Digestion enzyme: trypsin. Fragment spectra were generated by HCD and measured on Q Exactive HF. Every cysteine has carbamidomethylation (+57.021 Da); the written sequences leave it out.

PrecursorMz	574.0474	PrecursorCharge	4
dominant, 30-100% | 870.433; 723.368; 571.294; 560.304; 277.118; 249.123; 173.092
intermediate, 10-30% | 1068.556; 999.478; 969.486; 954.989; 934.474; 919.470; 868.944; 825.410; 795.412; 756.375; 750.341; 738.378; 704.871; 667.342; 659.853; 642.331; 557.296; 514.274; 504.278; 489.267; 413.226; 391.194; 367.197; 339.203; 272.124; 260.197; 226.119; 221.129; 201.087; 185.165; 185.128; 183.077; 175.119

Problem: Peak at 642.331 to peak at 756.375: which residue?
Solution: Gap of 114.044 observed, consistent with residue mass 114.043 for asparagine (N).

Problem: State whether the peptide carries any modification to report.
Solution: Nope.

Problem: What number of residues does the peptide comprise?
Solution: 22 residues in total.

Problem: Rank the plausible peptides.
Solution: EAALATFGDVHIVVNNAGTTHR [confident, 99%]

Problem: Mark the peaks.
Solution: a2 = 173.09, y1 = 175.12, b2-H2O = 183.08, int AL = 185.13, b2 = 201.09, int TF-CO = 221.13, int TF = 249.12, b3 = 272.12, b4-H2O = 367.20, y3 = 413.23, y4 = 514.27, b6 = 557.30, y5 = 571.29, y6 = 642.33, y12^2 = 659.85, y7 = 756.38, y15^2 = 795.41, y16^2 = 868.94, y17^2 = 919.47, y18^2 = 954.99, y9 = 969.49, y10 = 1068.56

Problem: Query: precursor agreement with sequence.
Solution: The error is -0.3 ppm relative to the theoretical m/z of 574.0475.

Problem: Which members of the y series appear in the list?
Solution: y1, y3, y4, y5, y6, y7, y9, y10, y12, y15, y16, y17 and y18.

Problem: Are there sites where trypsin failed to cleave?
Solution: None.